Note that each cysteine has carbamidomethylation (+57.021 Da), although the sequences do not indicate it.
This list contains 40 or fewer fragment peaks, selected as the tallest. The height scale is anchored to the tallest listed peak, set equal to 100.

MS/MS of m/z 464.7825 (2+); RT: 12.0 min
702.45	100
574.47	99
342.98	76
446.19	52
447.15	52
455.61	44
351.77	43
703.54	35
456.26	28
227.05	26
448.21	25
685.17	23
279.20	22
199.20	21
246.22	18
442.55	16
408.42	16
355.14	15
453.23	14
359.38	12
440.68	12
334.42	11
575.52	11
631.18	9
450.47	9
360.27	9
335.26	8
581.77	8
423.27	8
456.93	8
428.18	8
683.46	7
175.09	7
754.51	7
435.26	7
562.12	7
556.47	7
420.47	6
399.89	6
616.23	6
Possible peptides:
1) LLQQSLAR: 0.99
Modified residues: none
Elemental formula: C40H73N13O12
Intensity explained: 59%
Species: Phaeodactylum tricornutum
Neutral mass: 927.550 Da
Residues whose order the peaks leave open: none
Identified fragments:
702.45	100 (y6)
574.47	99 (y5)
342.98	76 (unassigned)
446.19	52 (y4)
447.15	52 (unassigned)
455.61	44 (p-H2O²⁺)
351.77	43 (y6²⁺)
703.54	35 (y6+i)
456.26	28 (unassigned)
227.05	26 (b2)
448.21	25 (unassigned)
685.17	23 (unassigned)
279.20	22 (unassigned)
199.20	21 (a2)
246.22	18 (y2)
442.55	16 (unassigned)
408.42	16 (y7²⁺)
355.14	15 (b3)
453.23	14 (unassigned)
359.38	12 (y3)
440.68	12 (unassigned)
334.42	11 (unassigned)
575.52	11 (y5+i)
631.18	9 (unassigned)
450.47	9 (unassigned)
360.27	9 (unassigned)
335.26	8 (unassigned)
581.77	8 (unassigned)
423.27	8 (unassigned)
456.93	8 (unassigned)
428.18	8 (y4-H2O)
683.46	7 (b6)
175.09	7 (y1)
754.51	7 (b7)
435.26	7 (unassigned)
562.12	7 (unassigned)
556.47	7 (y5-H2O)
420.47	6 (unassigned)
399.89	6 (unassigned)
616.23	6 (unassigned)

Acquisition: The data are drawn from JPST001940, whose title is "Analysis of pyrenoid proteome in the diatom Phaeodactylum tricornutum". Organism(s): Phaeodactylum tricornutum. Enzyme: trypsin. Recorded on LTQ Orbitrap. Fragment m/z values are accurate only to about 0.5.